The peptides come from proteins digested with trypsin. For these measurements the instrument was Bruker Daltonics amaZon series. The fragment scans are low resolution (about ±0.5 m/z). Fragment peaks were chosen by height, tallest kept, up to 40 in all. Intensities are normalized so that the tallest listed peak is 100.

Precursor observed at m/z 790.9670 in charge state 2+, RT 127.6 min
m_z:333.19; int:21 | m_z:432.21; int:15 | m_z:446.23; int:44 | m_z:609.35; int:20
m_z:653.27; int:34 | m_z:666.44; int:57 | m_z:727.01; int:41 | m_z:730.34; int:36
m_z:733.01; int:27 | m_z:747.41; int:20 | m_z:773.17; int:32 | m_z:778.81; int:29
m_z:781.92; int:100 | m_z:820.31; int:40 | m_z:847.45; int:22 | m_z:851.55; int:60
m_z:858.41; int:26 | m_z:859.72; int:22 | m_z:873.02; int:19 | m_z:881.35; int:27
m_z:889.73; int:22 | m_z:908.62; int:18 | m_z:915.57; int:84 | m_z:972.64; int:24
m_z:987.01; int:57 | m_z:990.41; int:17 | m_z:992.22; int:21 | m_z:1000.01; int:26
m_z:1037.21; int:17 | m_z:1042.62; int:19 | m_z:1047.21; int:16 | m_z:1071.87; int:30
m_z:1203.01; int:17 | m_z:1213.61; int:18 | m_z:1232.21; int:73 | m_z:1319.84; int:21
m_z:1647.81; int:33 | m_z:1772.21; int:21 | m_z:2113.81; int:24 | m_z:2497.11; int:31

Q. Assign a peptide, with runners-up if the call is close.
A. LIIVAVGGQGNLLASR, probability 99%

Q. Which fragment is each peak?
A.
* 333.19 = y3
* 446.23 = y4
* 609.35 = b6
* 666.44 = b7
* 730.34 = y7
* 781.92 = prec-H2O^2
* 851.55 = b9
* 858.41 = y8
* 908.62 = b10
* 915.57 = y9
* 972.64 = y10
* 1071.87 = y11
* 1319.84 = b14

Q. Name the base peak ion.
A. What appears at m/z 781.92 is prec-H2O^2, namely the whole peptide after loss of water.

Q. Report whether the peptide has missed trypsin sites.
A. No missed sites.